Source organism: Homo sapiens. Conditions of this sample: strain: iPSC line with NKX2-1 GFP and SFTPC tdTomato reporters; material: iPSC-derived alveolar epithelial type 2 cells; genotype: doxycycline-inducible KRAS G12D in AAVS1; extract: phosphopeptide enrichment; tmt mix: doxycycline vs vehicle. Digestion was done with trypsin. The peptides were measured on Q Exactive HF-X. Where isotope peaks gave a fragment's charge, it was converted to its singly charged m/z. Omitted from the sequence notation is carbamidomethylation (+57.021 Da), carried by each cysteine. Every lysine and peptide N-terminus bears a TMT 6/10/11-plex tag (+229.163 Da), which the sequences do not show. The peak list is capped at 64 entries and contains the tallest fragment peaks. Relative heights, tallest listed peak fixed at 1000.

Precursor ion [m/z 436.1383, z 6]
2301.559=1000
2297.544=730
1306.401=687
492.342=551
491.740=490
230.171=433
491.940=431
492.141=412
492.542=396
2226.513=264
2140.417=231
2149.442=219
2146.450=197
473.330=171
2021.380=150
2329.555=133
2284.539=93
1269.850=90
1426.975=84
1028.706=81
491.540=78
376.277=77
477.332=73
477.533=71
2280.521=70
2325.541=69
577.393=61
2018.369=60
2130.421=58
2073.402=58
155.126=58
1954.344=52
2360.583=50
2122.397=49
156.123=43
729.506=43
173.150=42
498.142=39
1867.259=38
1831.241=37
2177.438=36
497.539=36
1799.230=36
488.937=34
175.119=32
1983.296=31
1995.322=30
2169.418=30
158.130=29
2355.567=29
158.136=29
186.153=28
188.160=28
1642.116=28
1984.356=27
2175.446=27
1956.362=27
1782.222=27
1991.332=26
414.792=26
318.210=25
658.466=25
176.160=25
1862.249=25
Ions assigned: 230.171 -> intact tag, 376.277 -> y1, 414.792 -> b4++, 473.330 -> y2, 658.466 -> b2, 729.506 -> b3, 1306.401 -> p++, 1426.975 -> y7, 1782.222 -> b9, 1954.344 -> y10
Candidates, best first:
- AKAVKPKAAKPK (0.90)
Modifications: only the fixed ones; Monoisotopic mass: 2610.7854 Da; Mass error: +0.3 ppm; Intensity explained: 19%; Bond coverage: 7 of 11; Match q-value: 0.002; Stretches of unproven order: A1-K2, P6-A9